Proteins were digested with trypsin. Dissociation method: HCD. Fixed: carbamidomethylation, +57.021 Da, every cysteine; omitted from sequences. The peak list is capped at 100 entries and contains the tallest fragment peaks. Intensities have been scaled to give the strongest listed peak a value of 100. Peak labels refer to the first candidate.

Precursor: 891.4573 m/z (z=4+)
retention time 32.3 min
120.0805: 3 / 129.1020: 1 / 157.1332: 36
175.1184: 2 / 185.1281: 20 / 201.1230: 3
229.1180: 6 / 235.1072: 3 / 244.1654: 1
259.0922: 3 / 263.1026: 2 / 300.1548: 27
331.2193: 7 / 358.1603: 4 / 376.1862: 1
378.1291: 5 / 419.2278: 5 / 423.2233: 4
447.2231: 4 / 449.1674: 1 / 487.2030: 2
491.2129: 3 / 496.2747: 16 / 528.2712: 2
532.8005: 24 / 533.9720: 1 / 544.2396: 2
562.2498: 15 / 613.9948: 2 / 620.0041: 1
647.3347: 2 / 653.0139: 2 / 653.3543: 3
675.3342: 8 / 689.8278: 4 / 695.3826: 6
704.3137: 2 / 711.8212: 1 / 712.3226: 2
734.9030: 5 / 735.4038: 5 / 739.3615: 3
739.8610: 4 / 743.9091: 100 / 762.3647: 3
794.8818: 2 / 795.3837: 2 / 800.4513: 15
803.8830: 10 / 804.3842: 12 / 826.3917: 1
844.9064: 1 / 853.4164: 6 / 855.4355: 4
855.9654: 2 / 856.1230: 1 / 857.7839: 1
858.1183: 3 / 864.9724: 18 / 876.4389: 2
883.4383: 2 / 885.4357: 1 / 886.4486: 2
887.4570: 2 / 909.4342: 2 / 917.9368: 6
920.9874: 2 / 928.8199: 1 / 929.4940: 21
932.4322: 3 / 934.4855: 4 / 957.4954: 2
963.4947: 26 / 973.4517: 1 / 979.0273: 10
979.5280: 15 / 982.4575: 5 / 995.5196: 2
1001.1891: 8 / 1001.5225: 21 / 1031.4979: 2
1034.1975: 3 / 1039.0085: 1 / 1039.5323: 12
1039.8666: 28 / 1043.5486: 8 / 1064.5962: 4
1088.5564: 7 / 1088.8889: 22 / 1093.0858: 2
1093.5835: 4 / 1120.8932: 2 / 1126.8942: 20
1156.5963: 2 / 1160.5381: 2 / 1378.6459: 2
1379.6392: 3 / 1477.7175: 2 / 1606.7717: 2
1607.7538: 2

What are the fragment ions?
{"y1 +R": 175.1184, "y2 +R": 331.2193, "y9": 1064.5962, "y9^2+": 532.8005, "y12^2+ +PID": 695.3826, "y13^2+ +P": 743.9091, "y13^3+": 496.2747, "y14^2+ +L": 800.4513, "y14^3+": 533.9720, "y15^2+ +E": 864.9724, "y16^2+ +E": 929.4940, "y16^3+": 620.0041, "y17^2+ +V": 979.0273, "y18^2+ +E": 1043.5486, "y19^2+ +V": 1093.0858, "y22^3+ +RTE": 857.7839, "y24^3+ +ET": 934.4855, "y25^3+ +S": 963.4947, "y26^3+ +I": 1001.1891, "y27^3+ +D": 1039.5323, "y28^3+ +F": 1088.5564, "y29^3+ +D": 1126.8942, "b2 +AL": 185.1281, "b3 +D": 300.1548, "b4 +F": 447.2231, "b5 +D": 562.2498, "b6 +I": 675.3342, "b7 +S": 762.3647, "b12": 1378.6459, "b12^2+": 689.8278, "b13 +V": 1477.7175, "b13^2+": 739.3615, "b14 +E": 1606.7717, "b14^2+": 803.8830, "b15^2+ +V": 853.4164, "b16^2+ +E": 917.9368, "b17^2+ +E": 982.4575, "b18^2+ +L": 1039.0085, "b28^3+": 1039.8666, "y13-18^2+": 734.9030, "y15-18^2+": 855.9654, "y16-17^2+": 920.9874, "b5-18": 544.2396, "b14-18^2+": 794.8818, "b15-17^2+": 844.9064, "b17-18^2+": 973.4517, "a2": 157.1332, "a4": 419.2278, "a6": 647.3347, "internal-IS": 201.1230, "internal-LD": 229.1180, "internal-DF-28": 235.1072, "internal-EE": 259.0922, "internal-DF": 263.1026, "internal-EVE": 358.1603, "internal-LDF": 376.1862, "internal-DFD": 378.1291, "internal-PPID": 423.2233, "internal-EVEE": 487.2030, "internal-LDFD": 491.2129, "immonium F": 120.0805, "y13-18^2+ isotope": 735.4038, "b13^2+ isotope": 739.8610, "b14-18^2+ isotope": 795.3837, "b14^2+ isotope": 804.3842, "y22^3+ isotope": 858.1183, "y17^2+ isotope": 979.5280, "y26^3+ isotope": 1001.5225, "y28^3+ isotope": 1088.8889, "y19^2+ isotope": 1093.5835, "b12 isotope": 1379.6392}

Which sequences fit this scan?
ALDFDISETRTEVEVEELPPIDHGIPITDRR
Reliability: 99%
Alternative assignments: nothing close

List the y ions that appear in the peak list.
y1, y2, y9, y12, y13, y14, y15, y16, y17, y18, y19, y22, y24, y25, y26, y27, y28 and y29.

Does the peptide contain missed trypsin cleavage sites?
No cut occurred after R10 and R30, so the count is 2.

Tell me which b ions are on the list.
b2, b3, b4, b5, b6, b7, b12, b13, b14, b15, b16, b17, b18 and b28.

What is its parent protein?
Protein IMPACT (IMPACT, Q9P2X3), residues 153 to 183.